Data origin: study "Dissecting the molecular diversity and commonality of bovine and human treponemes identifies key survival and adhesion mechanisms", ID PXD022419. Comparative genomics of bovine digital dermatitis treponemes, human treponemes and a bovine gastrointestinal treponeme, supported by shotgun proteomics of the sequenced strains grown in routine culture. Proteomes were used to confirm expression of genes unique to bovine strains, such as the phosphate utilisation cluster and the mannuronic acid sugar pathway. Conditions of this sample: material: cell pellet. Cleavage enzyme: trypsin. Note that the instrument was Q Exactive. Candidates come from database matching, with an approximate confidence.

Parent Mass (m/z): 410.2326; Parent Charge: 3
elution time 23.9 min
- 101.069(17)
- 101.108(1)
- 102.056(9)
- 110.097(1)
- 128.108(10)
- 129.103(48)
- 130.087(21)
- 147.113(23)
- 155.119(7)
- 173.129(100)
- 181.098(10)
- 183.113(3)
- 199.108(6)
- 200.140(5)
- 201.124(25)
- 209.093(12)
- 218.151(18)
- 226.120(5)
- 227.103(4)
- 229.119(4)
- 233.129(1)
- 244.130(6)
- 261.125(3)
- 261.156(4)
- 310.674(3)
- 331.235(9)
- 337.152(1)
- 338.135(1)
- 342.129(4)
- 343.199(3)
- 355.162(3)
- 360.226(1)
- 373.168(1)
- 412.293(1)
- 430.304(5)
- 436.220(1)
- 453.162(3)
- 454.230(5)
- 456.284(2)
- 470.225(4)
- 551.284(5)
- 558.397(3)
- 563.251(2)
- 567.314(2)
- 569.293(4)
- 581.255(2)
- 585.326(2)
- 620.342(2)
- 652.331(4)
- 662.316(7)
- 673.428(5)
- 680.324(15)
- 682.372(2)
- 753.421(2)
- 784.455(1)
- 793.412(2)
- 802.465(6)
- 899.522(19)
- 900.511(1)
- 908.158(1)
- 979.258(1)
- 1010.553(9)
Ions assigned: 147.113 is y1 +K, 218.151 is y2 +A, 331.235 is y3 +I, 430.304 is y4 +V, 558.397 is y5 +K, 673.428 is y6 +D, 802.465 is y7 +E, 899.522 is y8 +P, 201.124 is b2 +TV, 129.103 is y1-H2O, 130.087 is y1-NH3, 200.140 is y2-H2O, 412.293 is y4-H2O, 784.455 is y7-H2O, 1010.553 is y9-H2O, 183.113 is b2-H2O, 173.129 is a2, 199.108 is internal EP-CO, 209.093 is internal EP-H2O, 227.103 is internal EP, 229.119 is internal VE, 244.130 is internal DK, 342.129 is internal PED, 343.199 is internal DKV, 456.284 is internal DKVI, 470.225 is internal PEDK, 569.293 is internal PEDKV, 101.108 is imm. K, 102.056 is imm. E
Candidate: TVEPEDKVIAK
Confidence: confident, 99%
Chemical formula: C54H93N13O19
Calculated monoisotopic mass: 1227.6711 Da
Error: +4.0 ppm
Matched intensity: 74%
Backbone bonds with an ion: 9 of 10
Precursor neutral mass: 1227.676 Da